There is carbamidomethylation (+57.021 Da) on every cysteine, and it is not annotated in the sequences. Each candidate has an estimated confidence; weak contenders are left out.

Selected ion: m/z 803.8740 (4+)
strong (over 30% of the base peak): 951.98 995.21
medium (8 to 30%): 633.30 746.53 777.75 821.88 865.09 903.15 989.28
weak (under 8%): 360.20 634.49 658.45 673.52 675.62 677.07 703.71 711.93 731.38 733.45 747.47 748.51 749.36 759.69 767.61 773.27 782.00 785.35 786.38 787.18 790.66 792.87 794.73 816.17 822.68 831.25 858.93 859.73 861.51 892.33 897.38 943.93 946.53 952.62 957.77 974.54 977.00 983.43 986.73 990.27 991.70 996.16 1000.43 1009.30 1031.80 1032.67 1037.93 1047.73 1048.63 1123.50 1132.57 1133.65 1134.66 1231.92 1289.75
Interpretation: TEEFN(deam)ESMINDIKEGDKVTGEVQQVEDK [very low, 20%] / TEEFNESMIN(deam)DIKEGDKVTGEVQQVEDK [very low, 15%] / TEEFNESMINDIKEGDKVTGEVQ(deam)QVEDK [very low, 15%] / TEEFNESMINDIKEGDKVTGEVQQ(deam)VEDK [very low, 15%]
Too few site-determining ions to place the modification firmly.
Matched peaks (first sequence): y6+ 746.53, y8+ 974.54, y10+ 1132.57, y15++ 831.25, y18++ 1009.30, y24+++ 903.15, y26+++ 995.21, b3+ 360.20, b17++ 991.70, y22+++ or y15-H2O++ 821.88, y17++ or y25+++ 951.98, y26-H2O+++ or y26-NH3+++ 989.28, y6+ iso1 747.47, y10+ iso1 1133.65

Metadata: The material is from Staphylococcus aureus subsp. aureus str. Newman. Recorded for this sample: strain: Newman; material: cells; medium: chemically defined medium without methionine; treatment: methionine addition after methionine deprivation; dose: 10 mM methionine; time: 240 min after methionine addition; method: Orbitrap Elite, label-free. The proteins were cleaved with trypsin. For these spectra the fragmentation method was CID. Fragment masses are of low resolution, good to about 0.5 m/z.